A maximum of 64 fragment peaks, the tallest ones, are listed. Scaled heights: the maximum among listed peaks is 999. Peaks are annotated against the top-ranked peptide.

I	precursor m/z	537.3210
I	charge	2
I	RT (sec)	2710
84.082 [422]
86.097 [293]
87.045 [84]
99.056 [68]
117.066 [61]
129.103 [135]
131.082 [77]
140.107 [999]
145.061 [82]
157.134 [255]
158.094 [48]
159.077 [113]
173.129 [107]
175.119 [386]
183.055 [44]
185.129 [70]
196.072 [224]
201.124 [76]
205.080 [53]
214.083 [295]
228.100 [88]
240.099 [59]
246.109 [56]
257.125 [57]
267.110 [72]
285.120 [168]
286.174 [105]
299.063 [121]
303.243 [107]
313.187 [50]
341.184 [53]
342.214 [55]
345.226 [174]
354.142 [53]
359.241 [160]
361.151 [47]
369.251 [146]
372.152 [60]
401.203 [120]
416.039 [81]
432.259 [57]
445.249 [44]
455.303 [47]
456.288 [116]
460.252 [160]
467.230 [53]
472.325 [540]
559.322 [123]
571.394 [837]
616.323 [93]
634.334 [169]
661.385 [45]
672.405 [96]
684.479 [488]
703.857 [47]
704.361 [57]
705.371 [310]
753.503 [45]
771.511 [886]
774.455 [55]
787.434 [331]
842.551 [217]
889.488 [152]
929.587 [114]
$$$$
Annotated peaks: 771.511 y6, 571.394 y4, 472.325 y3, 684.479 y5, 175.119 y1, 214.083 b3-H2O, 86.097 L/I immonium, 842.551 y7, 285.120 b4-H2O, 359.241 y2, 456.288 y8-H2O(2+), 929.587 y8, 159.077 internal SA, 173.129 internal SL-CO, 228.100 internal SSA-H2O, 145.061 b2, 131.082 internal SA-CO, 201.124 internal SL, 117.066 a2, 372.152 b5-H2O, 246.109 internal SSA, 342.214 y2-NH3, 158.094 y1-NH3, 455.303 y3-NH3, 753.503 y6-H2O
Rank 1: GSSASLVLK[Propionyl]R
Probability correct: 90%
Runners-up: none
Formula: C46H84N14O15
Explained intensity: 50%
Source protein: Solute carrier family 25 member 3 (SLC25A3, Q00325)
Position in protein: 296-305
Neutral mass: 1072.627 Da
Residues the ladder does not order: G1-S2

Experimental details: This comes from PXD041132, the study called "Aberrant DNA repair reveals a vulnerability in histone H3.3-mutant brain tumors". The sample is from Homo sapiens. The sample: strain: U2OS; material: cells (histone gel bands from total extract). Digestion protease: trypsin. The measurements used Q Exactive HF as the mass spectrometer and HCD for fragmentation.